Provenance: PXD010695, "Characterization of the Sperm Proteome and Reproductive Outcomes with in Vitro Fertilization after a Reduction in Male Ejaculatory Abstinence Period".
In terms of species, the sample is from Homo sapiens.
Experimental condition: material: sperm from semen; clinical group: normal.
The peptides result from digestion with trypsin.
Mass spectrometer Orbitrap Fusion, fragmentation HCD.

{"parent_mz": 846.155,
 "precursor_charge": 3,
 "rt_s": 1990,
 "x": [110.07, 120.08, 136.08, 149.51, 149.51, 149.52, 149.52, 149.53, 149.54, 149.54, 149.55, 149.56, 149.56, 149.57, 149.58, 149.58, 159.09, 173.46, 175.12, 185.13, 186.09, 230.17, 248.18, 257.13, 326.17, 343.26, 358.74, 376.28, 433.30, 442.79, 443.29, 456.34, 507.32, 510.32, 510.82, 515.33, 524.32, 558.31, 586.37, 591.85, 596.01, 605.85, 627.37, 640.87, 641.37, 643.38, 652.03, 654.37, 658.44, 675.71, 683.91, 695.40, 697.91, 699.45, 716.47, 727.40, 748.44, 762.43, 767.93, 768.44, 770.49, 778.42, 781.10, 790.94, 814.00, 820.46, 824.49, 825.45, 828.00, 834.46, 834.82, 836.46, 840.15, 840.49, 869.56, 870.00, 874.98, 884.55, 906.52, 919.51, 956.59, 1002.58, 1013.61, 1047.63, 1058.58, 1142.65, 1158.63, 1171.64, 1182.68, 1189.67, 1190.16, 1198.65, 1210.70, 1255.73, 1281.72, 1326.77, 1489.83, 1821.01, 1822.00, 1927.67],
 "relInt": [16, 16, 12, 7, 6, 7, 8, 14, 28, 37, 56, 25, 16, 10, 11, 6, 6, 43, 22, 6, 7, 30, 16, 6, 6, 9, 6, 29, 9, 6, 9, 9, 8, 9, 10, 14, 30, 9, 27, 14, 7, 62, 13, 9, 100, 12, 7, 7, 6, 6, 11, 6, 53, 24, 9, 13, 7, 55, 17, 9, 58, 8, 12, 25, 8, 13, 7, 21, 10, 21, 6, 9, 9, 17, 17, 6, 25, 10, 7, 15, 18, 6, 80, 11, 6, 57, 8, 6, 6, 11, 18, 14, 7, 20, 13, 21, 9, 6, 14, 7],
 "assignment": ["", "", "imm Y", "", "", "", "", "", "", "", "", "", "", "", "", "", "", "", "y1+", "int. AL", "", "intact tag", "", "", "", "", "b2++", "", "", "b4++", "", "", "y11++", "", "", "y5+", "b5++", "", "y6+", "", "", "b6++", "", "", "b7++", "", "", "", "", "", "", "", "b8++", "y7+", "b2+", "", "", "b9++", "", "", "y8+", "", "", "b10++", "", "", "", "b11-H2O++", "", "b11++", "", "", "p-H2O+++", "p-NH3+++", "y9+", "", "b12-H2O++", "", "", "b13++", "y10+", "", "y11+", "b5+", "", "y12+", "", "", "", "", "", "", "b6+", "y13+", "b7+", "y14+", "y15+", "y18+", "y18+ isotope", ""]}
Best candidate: (+229.16)-EK(+229.16)PAYYALEGSVAIAGAVIR (firm)
Modified residues: a TMT 6/10/11-plex tag on the N-terminus and a TMT 6/10/11-plex tag on K2
Elemental formula: C111[13C]8H192N26[15N]2O32
Monoisotopic mass: 2535.4467 Da
Explained intensity: 55%
Bonds covered: 14 of 19
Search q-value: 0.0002
Protein: Glycerol kinase 2 (GK2, Q14410)
Location: 311-330
Species: Homo sapiens
Measured neutral mass: 2535.443 Da